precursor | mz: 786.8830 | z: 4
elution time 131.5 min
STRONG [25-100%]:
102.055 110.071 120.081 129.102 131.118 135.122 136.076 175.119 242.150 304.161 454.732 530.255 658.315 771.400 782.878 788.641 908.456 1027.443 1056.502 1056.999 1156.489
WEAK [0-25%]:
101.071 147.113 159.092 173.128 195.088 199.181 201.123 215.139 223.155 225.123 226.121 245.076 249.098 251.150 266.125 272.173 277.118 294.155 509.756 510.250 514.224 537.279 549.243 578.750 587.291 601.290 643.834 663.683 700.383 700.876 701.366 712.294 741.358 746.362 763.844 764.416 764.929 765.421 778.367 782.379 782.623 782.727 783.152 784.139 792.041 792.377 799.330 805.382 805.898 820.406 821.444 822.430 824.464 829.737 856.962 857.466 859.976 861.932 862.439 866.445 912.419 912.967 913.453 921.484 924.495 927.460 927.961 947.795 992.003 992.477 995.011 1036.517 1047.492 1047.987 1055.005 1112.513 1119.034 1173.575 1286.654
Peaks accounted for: immonium Q at 101.071, immonium E at 102.055, immonium H at 110.071, immonium F at 120.081, immonium Y at 136.076, internal-SL-CO at 173.128, y1 at 175.119, internal-SL at 201.123, internal-LH-CO at 223.155, internal-GAP at 226.121, internal-LGA at 242.150, internal-DE at 245.076, internal-LH at 251.150, internal-HQ at 266.125, internal-EF at 277.118, y2 at 304.161, y8 2+ at 454.732, y9-H2O 2+ at 509.756, y9-NH3 2+ at 510.250, b9 2+ at 514.224, y4 at 530.255, b5 at 549.243, b10 2+ at 578.750, y10 2+ at 587.291, y5 at 601.290, y11 2+ at 643.834, y6 at 658.315, y17 3+ at 663.683, y12 2+ at 700.383, b6 at 712.294, b19 3+ at 746.362, y13 2+ at 764.416, y7 at 771.400, prec-H2O 4+ at 782.379, prec-NH3 4+ at 782.623, y20 3+ at 782.727, prec-NH3 4+ isotope at 782.878, b20 3+ at 792.041, b20 3+ isotope at 792.377, b7 at 799.330, y14 2+ at 821.444, b21 3+ at 829.737, y15 2+ at 856.962, y15 2+ isotope at 857.466, y8 at 908.456, b8 at 912.419, y16-NH3 2+ at 912.967, y16 2+ at 921.484, b25 3+ at 947.795, y17 2+ at 995.011, b9 at 1027.443, y9 at 1036.517, b18 2+ at 1055.005, b19 2+ at 1119.034, b10 at 1156.489, y10 at 1173.575, y11 at 1286.654
Plausible peptides:
#1 YGGRDYSLDEFEANKILHQHLGAPEER: 99%
Modifications: none | Error: -1.0 ppm | Explained intensity: 63% | Cleavages seen: 21 of 26 | From protein: Myoferlin (MYOF, Q9NZM1)

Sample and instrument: Sample source (organism): Homo sapiens. Digested with trypsin. Fragmented by HCD.